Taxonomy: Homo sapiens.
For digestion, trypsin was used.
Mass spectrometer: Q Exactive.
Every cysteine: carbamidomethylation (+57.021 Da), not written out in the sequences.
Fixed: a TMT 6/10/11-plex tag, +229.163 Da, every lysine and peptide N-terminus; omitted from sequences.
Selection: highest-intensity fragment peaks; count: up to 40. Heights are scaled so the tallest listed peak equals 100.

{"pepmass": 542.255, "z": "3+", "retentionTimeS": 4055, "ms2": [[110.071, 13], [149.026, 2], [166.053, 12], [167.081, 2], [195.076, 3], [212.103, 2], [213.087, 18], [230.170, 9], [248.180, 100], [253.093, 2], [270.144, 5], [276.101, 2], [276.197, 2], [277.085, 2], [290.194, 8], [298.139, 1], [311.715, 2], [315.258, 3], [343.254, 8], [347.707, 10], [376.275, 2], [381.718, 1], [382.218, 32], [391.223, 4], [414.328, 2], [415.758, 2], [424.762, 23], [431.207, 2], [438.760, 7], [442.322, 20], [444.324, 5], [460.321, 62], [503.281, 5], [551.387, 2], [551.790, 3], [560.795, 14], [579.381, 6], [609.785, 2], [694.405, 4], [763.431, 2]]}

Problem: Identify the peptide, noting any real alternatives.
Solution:
  LVHDS[+79.9663]LEDLQM[+15.9949] | 0.99

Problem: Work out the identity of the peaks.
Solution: 110.071 (immonium H) | 166.053 (y1) | 230.170 (cleaved tag) | 276.101 (y2-H2O) | 277.085 (y2-NH3) | 290.194 (b3(2+)) | 315.258 (a1) | 343.254 (b1) | 347.707 (b4(2+)) | 382.218 (b5-H3PO4(2+)) | 414.328 (a2) | 431.207 (b5(2+)) | 438.760 (b6-H3PO4(2+)) | 442.322 (b2) | 503.281 (b7-H3PO4(2+)) | 551.387 (a3) | 560.795 (b8-H3PO4(2+)) | 579.381 (b3) | 609.785 (b8(2+)) | 694.405 (b4) | 763.431 (b5-H3PO4)

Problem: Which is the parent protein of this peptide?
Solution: Polyamine-transporting ATPase 13A3 (ATP13A3, Q9H7F0), residues 813 to 823.

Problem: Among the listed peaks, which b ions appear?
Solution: b1, b2, b3, b4, b5 and b8.